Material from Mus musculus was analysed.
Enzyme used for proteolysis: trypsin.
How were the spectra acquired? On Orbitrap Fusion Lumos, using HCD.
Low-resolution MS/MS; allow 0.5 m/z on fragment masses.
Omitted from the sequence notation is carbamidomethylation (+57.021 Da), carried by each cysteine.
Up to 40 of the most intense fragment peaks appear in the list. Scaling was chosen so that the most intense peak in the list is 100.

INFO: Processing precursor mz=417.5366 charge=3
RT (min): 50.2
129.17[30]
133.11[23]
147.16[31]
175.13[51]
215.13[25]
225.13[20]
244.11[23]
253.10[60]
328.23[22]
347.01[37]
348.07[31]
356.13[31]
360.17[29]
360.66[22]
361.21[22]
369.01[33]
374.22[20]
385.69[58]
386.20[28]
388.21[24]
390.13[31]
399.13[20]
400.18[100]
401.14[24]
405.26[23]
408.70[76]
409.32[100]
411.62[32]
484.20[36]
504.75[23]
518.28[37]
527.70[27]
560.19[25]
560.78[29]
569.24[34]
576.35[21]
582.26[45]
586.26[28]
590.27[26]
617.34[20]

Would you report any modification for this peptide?
The answer is no.

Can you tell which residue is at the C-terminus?
R = arginine.

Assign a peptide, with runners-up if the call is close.
AGSVATCQAVMR
Certainty: 95%

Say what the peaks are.
129.17 = b(2); 175.13 = y(1); 244.11 = b(6) 2+; 386.20 = b(5); 388.21 = b(8) 2+ or y(3)-NH3; 405.26 = y(3); 411.62 = precursor-H2O 3+; 518.28 = y(9) 2+; 586.26 = y(5)-H2O; 590.27 = y(11) 2+

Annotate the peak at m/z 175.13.
The ion y(1) gives the peak at m/z 175.13; it corresponds to the last residue (R), charge 1+.

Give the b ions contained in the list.
b2, b5 and b6.